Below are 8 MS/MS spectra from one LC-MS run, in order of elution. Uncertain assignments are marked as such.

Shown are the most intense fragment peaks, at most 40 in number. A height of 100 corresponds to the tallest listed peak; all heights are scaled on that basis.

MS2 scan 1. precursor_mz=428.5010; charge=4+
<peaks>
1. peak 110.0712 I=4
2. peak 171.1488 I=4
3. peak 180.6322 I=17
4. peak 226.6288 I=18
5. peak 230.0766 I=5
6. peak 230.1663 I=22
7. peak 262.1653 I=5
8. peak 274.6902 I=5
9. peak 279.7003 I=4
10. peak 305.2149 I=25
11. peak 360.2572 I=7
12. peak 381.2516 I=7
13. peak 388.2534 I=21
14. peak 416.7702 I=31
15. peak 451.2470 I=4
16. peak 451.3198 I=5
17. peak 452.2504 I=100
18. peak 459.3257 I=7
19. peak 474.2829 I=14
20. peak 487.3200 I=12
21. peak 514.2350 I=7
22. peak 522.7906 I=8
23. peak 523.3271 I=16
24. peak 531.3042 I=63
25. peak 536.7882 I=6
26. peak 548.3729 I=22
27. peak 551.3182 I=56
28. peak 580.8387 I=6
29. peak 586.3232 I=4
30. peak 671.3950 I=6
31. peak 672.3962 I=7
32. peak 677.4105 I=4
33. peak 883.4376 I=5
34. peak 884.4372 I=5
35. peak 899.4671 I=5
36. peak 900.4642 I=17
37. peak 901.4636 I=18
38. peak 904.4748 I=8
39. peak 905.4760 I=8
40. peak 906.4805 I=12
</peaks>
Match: (+304.21)-M(+15.99)VVNDAGRPK(+304.21) - 0.99
Annotation: 230.0766 -> int. ND, 274.6902 -> y2++, 305.2149 -> whole tag, 381.2516 -> y4++, 416.7702 -> y5++, 451.3198 -> y1, 452.2504 -> b1, 474.2829 -> y6++, 487.3200 -> b2-CH4SO, 522.7906 -> y7-NH3++, 523.3271 -> a2, 531.3042 -> y7++, 548.3729 -> y2, 551.3182 -> b2, 580.8387 -> y8++

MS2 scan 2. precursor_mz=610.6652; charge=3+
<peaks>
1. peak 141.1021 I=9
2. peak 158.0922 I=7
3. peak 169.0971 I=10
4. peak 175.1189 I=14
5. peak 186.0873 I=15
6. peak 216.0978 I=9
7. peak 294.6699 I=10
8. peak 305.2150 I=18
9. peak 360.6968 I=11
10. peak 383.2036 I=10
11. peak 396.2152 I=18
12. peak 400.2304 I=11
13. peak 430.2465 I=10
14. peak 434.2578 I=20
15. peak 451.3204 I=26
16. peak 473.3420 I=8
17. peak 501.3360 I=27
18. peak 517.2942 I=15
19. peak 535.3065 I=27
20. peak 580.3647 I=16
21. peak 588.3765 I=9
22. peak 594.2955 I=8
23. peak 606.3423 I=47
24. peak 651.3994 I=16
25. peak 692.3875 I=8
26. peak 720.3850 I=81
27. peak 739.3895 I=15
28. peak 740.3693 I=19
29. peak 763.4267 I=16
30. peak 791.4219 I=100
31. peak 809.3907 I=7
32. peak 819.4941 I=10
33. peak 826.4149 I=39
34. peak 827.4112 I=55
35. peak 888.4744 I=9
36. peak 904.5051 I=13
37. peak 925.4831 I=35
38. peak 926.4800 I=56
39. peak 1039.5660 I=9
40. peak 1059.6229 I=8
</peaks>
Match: (+304.21)-ETANAIVSQQ(-17.03)TPQR - 0.30; else (+304.21)-ETANAIVSQ(-17.03)QTPQR - 0.05
The fragments leave the site open.
Annotation under the best match: 158.0922 -> y1-NH3, 175.1189 -> y1, 186.0873 -> int. AN, 216.0978 -> int. SQ, 305.2150 -> whole tag, 383.2036 -> y3-NH3, 400.2304 -> y3, 434.2578 -> b1, 517.2942 -> b2-H2O, 535.3065 -> b2, 594.2955 -> y5-H2O, 606.3423 -> b3, 692.3875 -> a4, 720.3850 -> b4, 740.3693 -> y6, 763.4267 -> a5, 791.4219 -> b5, 809.3907 -> y7-H2O, 904.5051 -> b6

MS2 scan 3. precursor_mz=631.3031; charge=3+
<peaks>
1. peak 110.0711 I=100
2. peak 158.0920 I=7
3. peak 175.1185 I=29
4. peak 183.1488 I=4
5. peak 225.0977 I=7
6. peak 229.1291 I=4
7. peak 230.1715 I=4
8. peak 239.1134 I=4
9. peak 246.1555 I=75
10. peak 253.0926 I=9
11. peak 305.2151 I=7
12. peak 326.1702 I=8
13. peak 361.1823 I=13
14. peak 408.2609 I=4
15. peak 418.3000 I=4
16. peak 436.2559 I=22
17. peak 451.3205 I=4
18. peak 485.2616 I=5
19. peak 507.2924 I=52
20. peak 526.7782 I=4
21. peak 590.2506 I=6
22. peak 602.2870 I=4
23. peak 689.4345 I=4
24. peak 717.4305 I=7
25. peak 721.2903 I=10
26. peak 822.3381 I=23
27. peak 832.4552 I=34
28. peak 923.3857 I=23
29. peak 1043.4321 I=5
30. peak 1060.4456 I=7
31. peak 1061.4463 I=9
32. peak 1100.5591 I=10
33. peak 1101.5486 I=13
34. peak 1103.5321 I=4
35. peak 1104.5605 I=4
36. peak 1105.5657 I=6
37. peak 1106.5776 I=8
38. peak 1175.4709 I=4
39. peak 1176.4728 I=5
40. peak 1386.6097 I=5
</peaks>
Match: (+304.21)-MAPIDHTTMNDDAR - 0.99
Annotation: 110.0711 -> imm(H), 158.0920 -> y1-NH3, 175.1185 -> y1, 225.0977 -> int. DH-CO, 229.1291 -> y2-NH3, 239.1134 -> int. HT, 246.1555 -> y2, 253.0926 -> int. DH, 305.2151 -> whole tag, 326.1702 -> int. PID, 361.1823 -> y3, 408.2609 -> a1, 436.2559 -> b1, 485.2616 -> b6++, 507.2924 -> b2, 526.7782 -> b7-H2O++, 590.2506 -> y5, 689.4345 -> a4, 717.4305 -> b4, 721.2903 -> y6, 822.3381 -> y7, 832.4552 -> b5, 923.3857 -> y8, 1060.4456 -> y9, 1061.4463 -> y9 13C, 1175.4709 -> y10, 1176.4728 -> y10 13C

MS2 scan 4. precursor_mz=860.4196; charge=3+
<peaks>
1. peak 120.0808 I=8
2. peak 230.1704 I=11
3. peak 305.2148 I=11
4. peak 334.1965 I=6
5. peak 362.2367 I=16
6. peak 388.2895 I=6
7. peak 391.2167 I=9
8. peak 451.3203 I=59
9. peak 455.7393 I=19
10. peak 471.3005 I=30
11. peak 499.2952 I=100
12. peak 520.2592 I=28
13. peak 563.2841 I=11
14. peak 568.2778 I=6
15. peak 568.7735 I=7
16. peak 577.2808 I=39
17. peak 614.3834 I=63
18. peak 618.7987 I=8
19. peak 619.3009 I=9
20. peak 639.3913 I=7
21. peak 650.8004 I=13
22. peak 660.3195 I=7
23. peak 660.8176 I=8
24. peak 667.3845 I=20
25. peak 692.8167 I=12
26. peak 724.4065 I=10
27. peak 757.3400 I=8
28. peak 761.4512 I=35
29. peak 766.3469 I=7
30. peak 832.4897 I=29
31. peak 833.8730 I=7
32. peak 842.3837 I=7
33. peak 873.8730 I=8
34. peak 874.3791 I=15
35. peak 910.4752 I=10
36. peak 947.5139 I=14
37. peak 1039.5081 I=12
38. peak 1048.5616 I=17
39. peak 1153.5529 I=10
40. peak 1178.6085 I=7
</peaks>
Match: (+304.21)-GHPAGGEENM(+15.99)TETDAFYK(+304.21) as its M+1 isotope - 0.99
Annotation: 120.0808 -> imm(F), 305.2148 -> whole tag, 334.1965 -> b4++, 362.2367 -> b1, 391.2167 -> b6++, 451.3203 -> y1, 455.7393 -> b7++, 471.3005 -> a2, 499.2952 -> b2, 520.2592 -> b8++, 568.2778 -> b9-H2O++, 568.7735 -> b9-NH3++, 577.2808 -> b9++, 614.3834 -> y2, 639.3913 -> a4, 650.8004 -> b10++, 667.3845 -> b4, 692.8167 -> b11-NH3++, 724.4065 -> b5, 761.4512 -> y3, 832.4897 -> y4, 873.8730 -> b14++, 874.3791 -> b14++ 13C, 910.4752 -> b7, 947.5139 -> y5, 1039.5081 -> b8, 1048.5616 -> y6, 1153.5529 -> b9

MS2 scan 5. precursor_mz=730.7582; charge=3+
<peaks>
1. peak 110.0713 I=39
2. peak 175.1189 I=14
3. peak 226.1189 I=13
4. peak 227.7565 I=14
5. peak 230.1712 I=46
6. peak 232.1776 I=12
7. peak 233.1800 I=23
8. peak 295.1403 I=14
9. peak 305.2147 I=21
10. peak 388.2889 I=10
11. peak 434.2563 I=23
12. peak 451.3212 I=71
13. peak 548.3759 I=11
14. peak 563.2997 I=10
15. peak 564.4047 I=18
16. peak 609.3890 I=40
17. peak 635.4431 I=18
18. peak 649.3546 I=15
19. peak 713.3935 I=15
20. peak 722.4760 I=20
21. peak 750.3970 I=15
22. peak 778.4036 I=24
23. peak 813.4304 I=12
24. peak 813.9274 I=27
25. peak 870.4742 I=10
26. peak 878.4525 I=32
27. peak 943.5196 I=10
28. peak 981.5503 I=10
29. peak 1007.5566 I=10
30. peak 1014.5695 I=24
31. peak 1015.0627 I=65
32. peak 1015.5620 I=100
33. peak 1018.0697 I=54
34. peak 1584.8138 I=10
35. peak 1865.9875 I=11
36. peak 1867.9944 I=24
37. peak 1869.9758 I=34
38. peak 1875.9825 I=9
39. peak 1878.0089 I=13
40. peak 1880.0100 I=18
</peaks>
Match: (+304.21)-EEATK(+304.21)EEEAIK(+304.21) as its M+1 isotope - 0.99
Annotation: 305.2147 -> whole tag, 434.2563 -> b1, 451.3212 -> y1, 563.2997 -> b2, 564.4047 -> y2, 635.4431 -> y3, 713.3935 -> b7++, 813.4304 -> b9++, 813.9274 -> b9++ 13C

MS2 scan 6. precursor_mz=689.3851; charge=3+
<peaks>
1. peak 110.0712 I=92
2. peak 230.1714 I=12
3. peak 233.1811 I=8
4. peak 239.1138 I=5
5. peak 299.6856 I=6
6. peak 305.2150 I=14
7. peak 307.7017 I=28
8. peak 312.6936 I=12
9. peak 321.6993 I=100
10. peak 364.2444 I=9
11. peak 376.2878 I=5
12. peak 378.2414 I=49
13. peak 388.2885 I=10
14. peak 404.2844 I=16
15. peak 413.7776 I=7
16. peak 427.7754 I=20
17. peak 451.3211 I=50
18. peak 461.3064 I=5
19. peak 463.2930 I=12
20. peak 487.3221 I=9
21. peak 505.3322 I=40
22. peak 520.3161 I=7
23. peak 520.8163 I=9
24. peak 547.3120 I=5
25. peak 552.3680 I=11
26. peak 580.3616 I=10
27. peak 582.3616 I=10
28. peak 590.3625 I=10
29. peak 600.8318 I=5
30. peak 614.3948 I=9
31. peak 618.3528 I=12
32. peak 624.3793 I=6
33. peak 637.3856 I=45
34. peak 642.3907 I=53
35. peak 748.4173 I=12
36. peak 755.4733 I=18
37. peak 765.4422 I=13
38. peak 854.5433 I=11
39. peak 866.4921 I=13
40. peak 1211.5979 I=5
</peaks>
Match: (+304.21)-VTHLVANC(+57.02)TQGEK(+304.21) as its M+1 isotope - 0.99
Annotation: 110.0712 -> imm(H), 239.1138 -> int. TH, 305.2150 -> whole tag, 312.6936 -> b3-H2O++, 321.6993 -> b3++, 376.2878 -> a1, 378.2414 -> b4++, 404.2844 -> b1, 427.7754 -> b5++, 451.3211 -> y1, 463.2930 -> b6++, 487.3221 -> b2-H2O, 505.3322 -> b2, 520.3161 -> b7++, 520.8163 -> b7++ 13C, 580.3616 -> y2, 614.3948 -> a3, 624.3793 -> b3-H2O, 637.3856 -> y3, 642.3907 -> b3, 748.4173 -> y4-NH3, 755.4733 -> b4, 765.4422 -> y4, 854.5433 -> b5, 866.4921 -> y5, 1211.5979 -> y8

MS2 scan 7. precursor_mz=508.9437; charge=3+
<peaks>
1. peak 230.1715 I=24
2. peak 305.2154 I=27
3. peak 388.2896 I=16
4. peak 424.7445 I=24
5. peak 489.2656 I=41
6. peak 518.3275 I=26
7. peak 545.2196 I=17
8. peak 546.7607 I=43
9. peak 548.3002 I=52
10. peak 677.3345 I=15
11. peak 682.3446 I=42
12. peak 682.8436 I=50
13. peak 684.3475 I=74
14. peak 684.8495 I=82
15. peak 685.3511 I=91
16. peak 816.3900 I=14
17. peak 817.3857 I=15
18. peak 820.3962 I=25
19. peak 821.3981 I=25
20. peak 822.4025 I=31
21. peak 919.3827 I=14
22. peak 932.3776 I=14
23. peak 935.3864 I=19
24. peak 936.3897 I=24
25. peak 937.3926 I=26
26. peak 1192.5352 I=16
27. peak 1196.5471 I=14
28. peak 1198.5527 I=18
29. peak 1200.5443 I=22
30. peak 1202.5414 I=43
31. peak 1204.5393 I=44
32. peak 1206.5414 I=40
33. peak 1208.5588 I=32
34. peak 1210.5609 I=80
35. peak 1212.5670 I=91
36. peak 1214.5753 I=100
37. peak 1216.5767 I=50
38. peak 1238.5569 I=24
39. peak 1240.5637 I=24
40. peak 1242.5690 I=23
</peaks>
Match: none found

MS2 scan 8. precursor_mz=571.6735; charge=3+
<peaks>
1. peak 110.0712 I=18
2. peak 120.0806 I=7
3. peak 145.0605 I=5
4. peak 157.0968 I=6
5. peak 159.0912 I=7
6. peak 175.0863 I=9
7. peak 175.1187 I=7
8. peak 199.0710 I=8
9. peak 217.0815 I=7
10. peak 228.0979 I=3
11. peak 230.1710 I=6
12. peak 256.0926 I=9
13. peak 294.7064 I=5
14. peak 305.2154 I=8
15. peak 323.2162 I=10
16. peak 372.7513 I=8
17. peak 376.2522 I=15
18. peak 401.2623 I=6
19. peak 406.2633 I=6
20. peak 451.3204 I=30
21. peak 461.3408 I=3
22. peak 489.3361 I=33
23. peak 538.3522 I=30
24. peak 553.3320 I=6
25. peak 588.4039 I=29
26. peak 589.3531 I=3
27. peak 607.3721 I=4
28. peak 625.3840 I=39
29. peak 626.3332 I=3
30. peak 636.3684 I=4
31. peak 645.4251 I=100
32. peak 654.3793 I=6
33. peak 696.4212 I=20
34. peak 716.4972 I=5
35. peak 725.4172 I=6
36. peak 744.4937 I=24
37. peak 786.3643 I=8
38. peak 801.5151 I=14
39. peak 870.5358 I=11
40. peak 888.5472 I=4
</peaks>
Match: (+304.21)-ALVGVGSEASSK(+304.21) - 0.99
Annotation: 145.0605 -> int. GS, 157.0968 -> int. VG, 199.0710 -> int. SE-H2O, 217.0815 -> int. SE, 305.2154 -> whole tag, 376.2522 -> b1, 451.3204 -> y1, 461.3408 -> a2, 489.3361 -> b2, 538.3522 -> y2, 588.4039 -> b3, 607.3721 -> y3-H2O, 625.3840 -> y3, 645.4251 -> b4, 696.4212 -> y4, 716.4972 -> a5, 744.4937 -> b5, 801.5151 -> b6, 870.5358 -> b7-H2O, 888.5472 -> b7

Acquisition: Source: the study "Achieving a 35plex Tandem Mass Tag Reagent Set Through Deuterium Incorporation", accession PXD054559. Organism(s): Homo sapiens. Conditions of this sample: material: cells. Digestion was done with trypsin. Fragmented by HCD.